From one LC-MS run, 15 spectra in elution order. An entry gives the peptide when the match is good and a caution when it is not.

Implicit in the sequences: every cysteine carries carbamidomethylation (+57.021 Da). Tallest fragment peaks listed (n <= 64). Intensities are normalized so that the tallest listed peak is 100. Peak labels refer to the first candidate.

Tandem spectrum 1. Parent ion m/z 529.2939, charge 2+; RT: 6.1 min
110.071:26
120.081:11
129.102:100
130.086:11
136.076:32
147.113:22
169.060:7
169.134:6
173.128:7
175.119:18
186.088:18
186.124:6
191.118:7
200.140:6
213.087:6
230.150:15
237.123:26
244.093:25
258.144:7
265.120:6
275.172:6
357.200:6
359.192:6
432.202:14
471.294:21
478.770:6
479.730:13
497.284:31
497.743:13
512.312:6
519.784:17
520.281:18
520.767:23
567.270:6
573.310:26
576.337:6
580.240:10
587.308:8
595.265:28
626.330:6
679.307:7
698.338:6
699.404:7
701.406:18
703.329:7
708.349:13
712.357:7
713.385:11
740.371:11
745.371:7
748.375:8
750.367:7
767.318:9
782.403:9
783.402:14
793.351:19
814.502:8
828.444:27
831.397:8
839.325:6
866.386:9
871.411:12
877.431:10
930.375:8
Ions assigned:
- 147.113: y_1
- 275.172: y_2
- 471.294: y_4
- 699.404: y_6
- 828.444: y_7
- 478.770: y_8^2
- 230.150: b_2
- 359.192: b_3
- 587.308: b_5
- 129.102: y_1-18
- 130.086: y_1-17
- 258.144: y_2-17
Candidate: TKELDPVQK
Estimated probability: 0.85
Elemental formula: C46H80N12O16
Calculated mass: 1056.5815 Da
Intensity explained: 27%
Backbone bonds with an ion: 6 of 8
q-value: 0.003
Residues the ladder does not order: L4-D5, P6-V7

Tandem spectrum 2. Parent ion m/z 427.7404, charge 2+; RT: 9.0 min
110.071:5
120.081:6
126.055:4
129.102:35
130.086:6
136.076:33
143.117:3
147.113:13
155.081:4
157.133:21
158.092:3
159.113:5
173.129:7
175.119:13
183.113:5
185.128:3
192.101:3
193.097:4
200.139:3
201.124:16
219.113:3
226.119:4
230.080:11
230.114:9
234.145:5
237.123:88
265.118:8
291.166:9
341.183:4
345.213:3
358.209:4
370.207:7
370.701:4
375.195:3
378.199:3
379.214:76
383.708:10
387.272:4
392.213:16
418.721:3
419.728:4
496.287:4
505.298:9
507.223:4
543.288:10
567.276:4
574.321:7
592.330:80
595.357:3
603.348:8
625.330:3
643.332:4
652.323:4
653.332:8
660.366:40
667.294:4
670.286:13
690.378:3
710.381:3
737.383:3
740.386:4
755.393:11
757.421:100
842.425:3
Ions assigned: no assignments
Candidate: none found
Some peaks fit a peptide that may have been co-isolated: TYSLTGSK, charge 2, m/z 428.72; its peaks: y_1 147.113, y_2 234.145, b_2 265.118, y_3 291.166, y_4 392.213, y_5 505.298, y_6 592.330, y_7 755.393

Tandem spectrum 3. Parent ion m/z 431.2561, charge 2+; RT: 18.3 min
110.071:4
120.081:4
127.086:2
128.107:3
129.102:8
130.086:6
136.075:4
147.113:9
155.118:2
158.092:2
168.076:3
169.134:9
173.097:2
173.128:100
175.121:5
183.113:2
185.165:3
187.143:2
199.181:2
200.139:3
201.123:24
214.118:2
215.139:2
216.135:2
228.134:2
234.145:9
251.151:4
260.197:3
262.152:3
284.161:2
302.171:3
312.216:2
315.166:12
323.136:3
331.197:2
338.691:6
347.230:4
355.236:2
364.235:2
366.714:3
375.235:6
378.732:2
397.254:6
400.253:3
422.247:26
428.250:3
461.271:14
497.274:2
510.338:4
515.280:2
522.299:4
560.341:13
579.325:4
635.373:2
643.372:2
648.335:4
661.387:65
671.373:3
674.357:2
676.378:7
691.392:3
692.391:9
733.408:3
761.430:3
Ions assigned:
- 147.113: y_1
- 234.145: y_2
- 347.230: y_3
- 461.271: y_4
- 560.341: y_5
- 661.387: y_6
- 331.197: y_6^2
- 201.123: b_2
- 302.171: b_3
- 515.280: b_5
- 129.102: y_1-18
- 130.086: y_1-17
- 216.135: y_2-18
- 643.372: y_6-18
- 378.732: y_7-18^2
- 183.113: b_2-18
- 284.161: b_3-18
- 497.274: b_5-18
- 173.128: a_2
- 422.247: precursor-18^2
- 187.143: int. LT-28
- 200.139: int. NI-28
- 214.118: int. VN
- 215.139: int. LT
- 228.134: int. NI
- 315.166: int. TVN
- 428.250: int. LTVN
Candidate: SLTVNISK
Estimated probability: 0.95
Elemental formula: C37H68N10O13
Calculated mass: 860.4967 Da
Intensity explained: 71%
Backbone bonds with an ion: 6 of 7
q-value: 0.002
Residues the ladder does not order: S1-L2
Further peaks fit a co-eluting peptide: QGPGFLSR, charge 2, m/z 431.23; its peaks: y_1 175.121, y_2 262.152, y_3 375.235, y_4 522.299, y_5 579.325, y_6 676.378

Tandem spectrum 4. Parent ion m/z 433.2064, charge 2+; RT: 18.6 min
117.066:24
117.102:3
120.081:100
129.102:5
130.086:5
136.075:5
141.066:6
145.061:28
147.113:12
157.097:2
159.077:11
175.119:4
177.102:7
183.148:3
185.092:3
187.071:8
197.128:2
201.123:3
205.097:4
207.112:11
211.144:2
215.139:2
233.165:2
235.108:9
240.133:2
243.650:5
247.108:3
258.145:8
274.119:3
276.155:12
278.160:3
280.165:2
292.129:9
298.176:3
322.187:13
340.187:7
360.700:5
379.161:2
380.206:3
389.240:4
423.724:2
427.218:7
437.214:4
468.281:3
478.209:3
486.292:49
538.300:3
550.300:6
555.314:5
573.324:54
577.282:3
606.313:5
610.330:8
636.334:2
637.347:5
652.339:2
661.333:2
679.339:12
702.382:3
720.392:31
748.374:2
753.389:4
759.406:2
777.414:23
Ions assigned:
- 175.119: y_1
- 322.187: y_2
- 437.214: y_3
- 550.300: y_4
- 679.339: y_5
- 187.071: b_2
- 661.333: y_5-18
- 159.077: a_2
- 120.081: imm F
Candidate: GEELDFR
Estimated probability: 0.75
Further peaks fit a co-eluting peptide: SGFSPLEK, charge 2, m/z 432.73; its peaks: b_2 145.061, y_1 147.113, y_2 276.155, b_3 292.129, b_4 379.161, y_3 389.240, y_4 486.292, y_5 573.324, y_6 720.392, y_7 777.414

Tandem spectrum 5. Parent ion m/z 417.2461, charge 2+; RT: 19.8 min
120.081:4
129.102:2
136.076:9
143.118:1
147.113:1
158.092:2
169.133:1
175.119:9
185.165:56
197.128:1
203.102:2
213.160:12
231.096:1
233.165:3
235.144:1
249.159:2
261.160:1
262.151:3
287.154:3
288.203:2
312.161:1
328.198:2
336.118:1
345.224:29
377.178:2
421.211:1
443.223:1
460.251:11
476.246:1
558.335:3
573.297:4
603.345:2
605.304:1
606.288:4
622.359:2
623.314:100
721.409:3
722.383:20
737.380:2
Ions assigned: no assignments
Candidate: no peptide assigned

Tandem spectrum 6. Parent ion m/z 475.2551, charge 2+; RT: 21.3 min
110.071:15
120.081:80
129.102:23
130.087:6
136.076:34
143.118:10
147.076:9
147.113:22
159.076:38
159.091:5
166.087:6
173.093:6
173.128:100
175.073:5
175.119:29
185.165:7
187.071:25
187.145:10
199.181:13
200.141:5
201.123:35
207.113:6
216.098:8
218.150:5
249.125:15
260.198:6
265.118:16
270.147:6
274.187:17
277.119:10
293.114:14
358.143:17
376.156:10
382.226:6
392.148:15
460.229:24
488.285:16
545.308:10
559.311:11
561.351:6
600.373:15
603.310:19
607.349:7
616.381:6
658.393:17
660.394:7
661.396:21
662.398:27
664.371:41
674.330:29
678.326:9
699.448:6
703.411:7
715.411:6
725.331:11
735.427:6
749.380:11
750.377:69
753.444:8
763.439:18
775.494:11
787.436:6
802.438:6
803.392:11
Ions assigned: no assignments
Candidate: not identified

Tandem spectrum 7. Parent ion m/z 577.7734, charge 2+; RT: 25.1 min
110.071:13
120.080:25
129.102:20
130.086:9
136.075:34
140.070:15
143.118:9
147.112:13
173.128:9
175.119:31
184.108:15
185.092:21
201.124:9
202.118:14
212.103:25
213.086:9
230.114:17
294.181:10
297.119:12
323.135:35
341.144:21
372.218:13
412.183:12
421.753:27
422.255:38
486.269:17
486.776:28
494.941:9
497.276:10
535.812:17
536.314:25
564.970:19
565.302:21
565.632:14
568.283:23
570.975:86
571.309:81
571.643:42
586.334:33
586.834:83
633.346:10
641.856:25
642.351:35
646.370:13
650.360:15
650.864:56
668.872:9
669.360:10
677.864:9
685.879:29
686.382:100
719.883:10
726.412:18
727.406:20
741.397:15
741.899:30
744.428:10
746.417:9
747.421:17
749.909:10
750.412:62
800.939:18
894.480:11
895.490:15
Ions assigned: no assignments
Candidate: none found

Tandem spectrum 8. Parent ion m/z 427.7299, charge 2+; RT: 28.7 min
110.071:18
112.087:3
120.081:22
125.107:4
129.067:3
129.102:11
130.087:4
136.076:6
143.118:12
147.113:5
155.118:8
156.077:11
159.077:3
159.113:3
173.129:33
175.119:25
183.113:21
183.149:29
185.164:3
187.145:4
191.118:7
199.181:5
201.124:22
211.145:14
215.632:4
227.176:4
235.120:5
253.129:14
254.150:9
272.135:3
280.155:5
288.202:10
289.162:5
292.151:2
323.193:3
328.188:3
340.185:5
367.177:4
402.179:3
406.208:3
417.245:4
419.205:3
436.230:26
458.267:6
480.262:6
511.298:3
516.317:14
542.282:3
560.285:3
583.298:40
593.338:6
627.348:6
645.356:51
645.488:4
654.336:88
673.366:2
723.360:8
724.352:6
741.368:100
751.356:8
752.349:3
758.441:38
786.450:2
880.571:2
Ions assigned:
- 175.119: y_1
- 289.162: y_2
- 436.230: y_3
- 583.298: y_4
- 292.151: y_4^2
- 654.336: y_5
- 741.368: y_6
- 201.124: b_2
- 272.135: y_2-17
- 419.205: y_3-17
- 723.360: y_6-18
- 183.113: b_2-18
- 254.150: b_3-18
- 173.129: a_2
- 159.077: int. SA
- 112.087: imm R-17
- 120.081: imm F
Candidate: LSAFFNR
Estimated probability: 0.98
Elemental formula: C40H59N11O10
Calculated mass: 853.4446 Da
Intensity explained: 52%
Backbone bonds with an ion: 6 of 6
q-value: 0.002
Residues the ladder does not order: none

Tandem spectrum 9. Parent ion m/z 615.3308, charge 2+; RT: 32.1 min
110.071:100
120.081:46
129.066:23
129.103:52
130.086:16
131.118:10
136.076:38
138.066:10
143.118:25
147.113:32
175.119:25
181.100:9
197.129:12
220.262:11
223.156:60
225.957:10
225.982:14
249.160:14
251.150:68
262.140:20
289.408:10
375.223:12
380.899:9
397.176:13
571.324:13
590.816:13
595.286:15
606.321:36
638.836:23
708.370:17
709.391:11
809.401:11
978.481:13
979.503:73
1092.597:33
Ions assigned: no assignments
Candidate: unknown

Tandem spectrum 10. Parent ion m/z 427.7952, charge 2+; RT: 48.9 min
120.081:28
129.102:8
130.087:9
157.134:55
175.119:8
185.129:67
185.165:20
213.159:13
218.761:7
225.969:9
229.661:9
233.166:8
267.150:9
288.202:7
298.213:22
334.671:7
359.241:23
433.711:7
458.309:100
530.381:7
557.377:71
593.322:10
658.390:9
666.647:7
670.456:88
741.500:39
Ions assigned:
- 175.119: y_1
- 288.202: y_2
- 359.241: y_3
- 458.309: y_4
- 229.661: y_4^2
- 557.377: y_5
- 670.456: y_6
- 741.500: y_7
- 185.129: b_2
- 298.213: b_3
- 157.134: a_2
- 185.165: int. LV-28
- 213.159: int. LV
Candidate: LALVVAIR
Estimated probability: 0.99
Elemental formula: C40H75N11O9
Calculated mass: 853.5749 Da
Intensity explained: 81%
Backbone bonds with an ion: 7 of 7
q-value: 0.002
Residues the ladder does not order: none

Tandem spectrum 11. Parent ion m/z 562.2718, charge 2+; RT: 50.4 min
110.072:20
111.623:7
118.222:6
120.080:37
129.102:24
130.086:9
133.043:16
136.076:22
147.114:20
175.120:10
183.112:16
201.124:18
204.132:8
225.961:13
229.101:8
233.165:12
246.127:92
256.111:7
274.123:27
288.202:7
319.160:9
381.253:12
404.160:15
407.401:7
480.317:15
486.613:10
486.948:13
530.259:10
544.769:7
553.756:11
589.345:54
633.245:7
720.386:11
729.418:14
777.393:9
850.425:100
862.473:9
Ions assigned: no assignments
Candidate: no confident match

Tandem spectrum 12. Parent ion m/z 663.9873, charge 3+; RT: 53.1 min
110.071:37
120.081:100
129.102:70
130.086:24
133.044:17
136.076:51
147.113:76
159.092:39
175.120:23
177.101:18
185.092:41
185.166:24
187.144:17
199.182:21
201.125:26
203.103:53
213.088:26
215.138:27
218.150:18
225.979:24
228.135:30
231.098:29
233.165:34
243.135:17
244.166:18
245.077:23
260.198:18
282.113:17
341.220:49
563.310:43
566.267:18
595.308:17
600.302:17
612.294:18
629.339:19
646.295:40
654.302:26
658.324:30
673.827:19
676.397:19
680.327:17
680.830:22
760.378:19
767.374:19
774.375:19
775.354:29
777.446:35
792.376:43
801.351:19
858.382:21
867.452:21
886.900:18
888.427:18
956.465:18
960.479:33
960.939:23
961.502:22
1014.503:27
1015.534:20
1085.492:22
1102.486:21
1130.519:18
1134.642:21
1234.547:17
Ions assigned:
- 147.113: y_1
- 218.150: y_2
- 792.376: y_7
- 228.135: b_2
- 341.220: b_3
- 956.465: b_8
- 1085.492: b_9
- 129.102: y_1-18
- 130.086: y_1-17
- 201.125: y_2-17
- 646.295: y_6-18
- 774.375: y_7-18
- 775.354: y_7-17
- 888.427: y_8-17
- 566.267: y_10-18^2
- 658.324: precursor-17^3
Candidate: VQLEELEDELQTTEDAK
Estimated probability: 0.90
Elemental formula: C83H136N20O36
Calculated mass: 1988.9426 Da
Intensity explained: 30%
Backbone bonds with an ion: 7 of 16
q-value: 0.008
Residues the ladder does not order: V1-Q2, E4-D8, Q11-D15

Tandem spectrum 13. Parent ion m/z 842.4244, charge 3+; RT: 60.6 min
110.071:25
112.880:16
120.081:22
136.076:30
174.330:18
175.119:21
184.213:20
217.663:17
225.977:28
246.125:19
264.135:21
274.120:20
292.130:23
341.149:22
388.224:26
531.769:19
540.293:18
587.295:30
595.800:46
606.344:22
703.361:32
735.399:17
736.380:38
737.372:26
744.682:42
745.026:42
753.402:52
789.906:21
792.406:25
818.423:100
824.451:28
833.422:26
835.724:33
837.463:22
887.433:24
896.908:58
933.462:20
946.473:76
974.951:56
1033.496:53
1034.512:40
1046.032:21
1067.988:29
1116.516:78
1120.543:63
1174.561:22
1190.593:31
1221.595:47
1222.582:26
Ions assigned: no assignments
Candidate: no reliable match

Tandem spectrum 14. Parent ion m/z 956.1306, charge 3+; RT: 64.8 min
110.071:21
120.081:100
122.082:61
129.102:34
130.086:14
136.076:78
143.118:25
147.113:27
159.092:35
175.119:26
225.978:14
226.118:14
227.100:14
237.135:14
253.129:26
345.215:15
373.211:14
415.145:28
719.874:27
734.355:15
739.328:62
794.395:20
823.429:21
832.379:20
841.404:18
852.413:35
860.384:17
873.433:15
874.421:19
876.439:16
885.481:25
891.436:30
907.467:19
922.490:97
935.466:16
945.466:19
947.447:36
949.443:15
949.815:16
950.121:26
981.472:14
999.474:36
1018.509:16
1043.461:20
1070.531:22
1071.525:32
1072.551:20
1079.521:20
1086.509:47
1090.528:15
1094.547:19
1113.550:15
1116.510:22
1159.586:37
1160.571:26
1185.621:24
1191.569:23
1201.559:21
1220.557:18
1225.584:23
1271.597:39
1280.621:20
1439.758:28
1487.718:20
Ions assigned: no assignments
Candidate: unassigned

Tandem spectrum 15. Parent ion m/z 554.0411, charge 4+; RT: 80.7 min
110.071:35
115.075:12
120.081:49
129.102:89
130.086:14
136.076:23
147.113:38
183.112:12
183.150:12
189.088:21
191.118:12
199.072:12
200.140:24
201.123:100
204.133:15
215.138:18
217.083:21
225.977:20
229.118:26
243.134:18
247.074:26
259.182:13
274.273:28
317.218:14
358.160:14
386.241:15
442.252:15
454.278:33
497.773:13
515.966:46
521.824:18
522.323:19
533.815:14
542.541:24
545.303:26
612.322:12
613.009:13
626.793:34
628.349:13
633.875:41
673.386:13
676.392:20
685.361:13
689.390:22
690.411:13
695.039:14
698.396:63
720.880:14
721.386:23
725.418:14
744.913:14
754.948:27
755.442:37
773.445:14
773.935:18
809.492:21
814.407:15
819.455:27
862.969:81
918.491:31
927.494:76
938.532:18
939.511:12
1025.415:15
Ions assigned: no assignments
Candidate: none found

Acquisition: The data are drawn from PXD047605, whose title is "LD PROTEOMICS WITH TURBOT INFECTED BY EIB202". Species of origin: Scophthalmus maximus. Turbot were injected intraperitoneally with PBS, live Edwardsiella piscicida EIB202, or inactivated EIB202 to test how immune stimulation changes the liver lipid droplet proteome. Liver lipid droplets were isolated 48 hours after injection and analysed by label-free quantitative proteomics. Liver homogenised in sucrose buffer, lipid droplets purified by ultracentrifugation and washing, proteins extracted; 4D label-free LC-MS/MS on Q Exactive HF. Protein digestion was performed with trypsin. Recorded with HCD fragmentation (instrument: Q Exactive HF).